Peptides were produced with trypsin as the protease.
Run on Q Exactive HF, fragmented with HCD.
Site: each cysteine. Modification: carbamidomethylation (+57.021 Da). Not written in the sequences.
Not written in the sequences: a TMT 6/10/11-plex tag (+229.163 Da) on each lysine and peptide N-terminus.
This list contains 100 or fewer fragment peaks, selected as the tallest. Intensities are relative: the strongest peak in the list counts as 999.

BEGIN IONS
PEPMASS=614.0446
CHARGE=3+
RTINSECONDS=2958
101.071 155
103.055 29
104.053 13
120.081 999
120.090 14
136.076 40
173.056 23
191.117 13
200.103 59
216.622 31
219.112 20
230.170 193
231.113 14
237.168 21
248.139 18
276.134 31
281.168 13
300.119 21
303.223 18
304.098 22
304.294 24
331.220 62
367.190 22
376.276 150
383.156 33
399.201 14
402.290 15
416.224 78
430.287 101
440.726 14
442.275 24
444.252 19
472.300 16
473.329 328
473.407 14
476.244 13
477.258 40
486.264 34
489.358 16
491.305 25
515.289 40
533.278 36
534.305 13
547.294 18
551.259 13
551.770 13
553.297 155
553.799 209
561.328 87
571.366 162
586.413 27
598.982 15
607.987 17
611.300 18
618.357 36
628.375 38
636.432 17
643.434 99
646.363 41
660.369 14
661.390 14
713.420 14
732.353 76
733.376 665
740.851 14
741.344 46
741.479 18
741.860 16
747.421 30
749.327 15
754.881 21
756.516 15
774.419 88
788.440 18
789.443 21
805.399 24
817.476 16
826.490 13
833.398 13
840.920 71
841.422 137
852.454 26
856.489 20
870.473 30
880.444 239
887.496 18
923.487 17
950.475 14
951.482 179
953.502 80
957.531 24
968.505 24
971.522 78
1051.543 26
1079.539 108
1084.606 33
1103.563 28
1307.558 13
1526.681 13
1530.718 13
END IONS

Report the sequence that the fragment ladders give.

Precursor m/z 614.0446, charge 3+, neutral mass 1839.112 Da.

y-ion series, C-terminus onward, starting at 19.018 (water plus a proton):
y1 376.276: +357.258 = K(+229.16)
y2 473.329: +97.053 = P
y3 586.413: +113.084 = L/I
y4 643.434: +57.021 = G
y5 756.516: +113.082 = L/I
From the final y ion to the whole peptide (MH+): 1083.60 = a gap, not read here

The b series is read from the N-terminus and starts from a proton (1.007):
b2 472.300: +471.293 = possibly E + L/I, after taking off the terminal +229.16
b3 571.366: +99.066 = V
b 870.473: +299.107 = a gap, not read here
b 971.522: +101.049 = T
b 1084.606: +113.084 = L/I

Putting the steps together: <gap 471.293>V<gap 299.107>TLLGLPK. This is not a full sequence. I and L are not distinguished.

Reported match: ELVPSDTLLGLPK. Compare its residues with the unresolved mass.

- (+229.16)-EL: calculated 471.290, observed 471.293
- PSD: calculated 299.112, observed 299.107
The peptide's calculated mass is 1839.112 Da.

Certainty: confident, 99%
Peaks accounted for: 230.170 = whole tag, 237.168 = y2++, 331.220 = a1, 376.276 = y1, 472.300 = b2, 473.329 = y2, 571.366 = b3, 586.413 = y3, 643.434 = y4, 756.516 = y5, 870.473 = b6, 953.502 = b7-H2O, 971.522 = b7, 1084.606 = b8